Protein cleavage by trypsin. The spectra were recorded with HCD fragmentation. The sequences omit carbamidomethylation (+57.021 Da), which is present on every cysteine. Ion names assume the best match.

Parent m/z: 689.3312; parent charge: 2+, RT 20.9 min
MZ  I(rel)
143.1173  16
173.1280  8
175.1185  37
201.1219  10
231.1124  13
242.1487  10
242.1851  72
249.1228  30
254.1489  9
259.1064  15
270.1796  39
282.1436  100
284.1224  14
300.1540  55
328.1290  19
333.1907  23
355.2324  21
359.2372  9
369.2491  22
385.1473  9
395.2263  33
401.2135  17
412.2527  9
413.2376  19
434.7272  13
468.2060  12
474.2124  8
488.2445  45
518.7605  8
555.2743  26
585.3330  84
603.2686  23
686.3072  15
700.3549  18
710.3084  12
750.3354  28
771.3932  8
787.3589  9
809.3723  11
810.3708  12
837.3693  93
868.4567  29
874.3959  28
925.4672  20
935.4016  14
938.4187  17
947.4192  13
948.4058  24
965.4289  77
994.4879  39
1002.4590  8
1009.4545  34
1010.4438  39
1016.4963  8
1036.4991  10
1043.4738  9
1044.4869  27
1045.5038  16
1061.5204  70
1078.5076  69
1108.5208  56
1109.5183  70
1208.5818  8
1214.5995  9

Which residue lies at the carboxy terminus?
Arginine [R].

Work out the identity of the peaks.
y1 +R at 175.12, y3 +PE at 401.21, y4 +S at 488.24, y5 +D at 603.27, y6 +F at 750.34, y7 +S at 837.37, y8 +Q at 965.43, y9 +L at 1078.51, b2 +(ac)-EK at 300.15, b3 +L at 413.24, y8-H2O at 947.42, y8-NH3 at 948.41, y8-H2O++ at 474.21, b2-H2O at 282.14, b3-H2O at 395.23

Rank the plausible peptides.
* (ac)-EKLQSFDSPER - 90%

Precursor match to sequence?
The mass error is -6.8 ppm, as the calculated m/z is 689.3359.

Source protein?
RNA-binding protein 6 (RBM6, P78332), residues 1018 to 1028.

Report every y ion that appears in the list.
y1, y3, y4, y5, y6, y7, y8 and y9.

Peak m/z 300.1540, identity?
The ion observed at m/z 300.1540 is b2. It represents the first 2 residues (EK), charge 1+.